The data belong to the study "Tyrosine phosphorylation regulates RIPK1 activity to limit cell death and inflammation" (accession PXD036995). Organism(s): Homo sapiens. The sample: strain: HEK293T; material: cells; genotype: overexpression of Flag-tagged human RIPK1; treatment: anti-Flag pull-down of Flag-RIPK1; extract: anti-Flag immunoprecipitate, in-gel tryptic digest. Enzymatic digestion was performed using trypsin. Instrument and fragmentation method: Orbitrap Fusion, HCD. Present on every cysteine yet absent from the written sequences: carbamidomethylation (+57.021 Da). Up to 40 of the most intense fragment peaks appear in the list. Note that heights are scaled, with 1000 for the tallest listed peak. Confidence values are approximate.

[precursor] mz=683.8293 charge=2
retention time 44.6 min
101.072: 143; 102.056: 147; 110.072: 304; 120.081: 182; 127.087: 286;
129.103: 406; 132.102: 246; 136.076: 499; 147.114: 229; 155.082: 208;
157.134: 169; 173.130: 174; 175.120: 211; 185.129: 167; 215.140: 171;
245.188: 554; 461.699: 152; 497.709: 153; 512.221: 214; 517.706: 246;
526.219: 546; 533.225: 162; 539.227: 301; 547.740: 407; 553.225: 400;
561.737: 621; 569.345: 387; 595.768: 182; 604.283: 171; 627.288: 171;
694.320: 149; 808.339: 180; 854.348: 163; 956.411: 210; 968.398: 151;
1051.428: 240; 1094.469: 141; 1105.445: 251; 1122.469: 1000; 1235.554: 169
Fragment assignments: 132.102 -> y(1), 245.188 -> y(2), 155.082 -> b(2), 808.339 -> b(7), 461.699 -> b(8)^2, 1051.428 -> b(9), 526.219 -> b(9)^2, 1122.469 -> b(10), 561.737 -> b(10)^2, 1235.554 -> b(11), 517.706 -> b(9)-NH3^2, 1105.445 -> b(10)-NH3, 553.225 -> b(10)-NH3^2, 127.087 -> a(2), 1094.469 -> a(10), 157.134 -> internal-AL-CO, 185.129 -> internal-AL, 102.056 -> imm(E), 110.072 -> imm(H)
Top candidate: GPNCIEHNEALL
Estimated confidence: 0.99
Not ruled out: none in contention
Modifications: only the fixed ones | Chemical formula: C57H91N17O20S | Calculated mass: 1365.6347 Da | Intensity explained: 55% | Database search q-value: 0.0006 | Organism: Homo sapiens | Precursor neutral mass: 1365.644 Da | Residues whose order the peaks leave open: G1-P2, N3-H7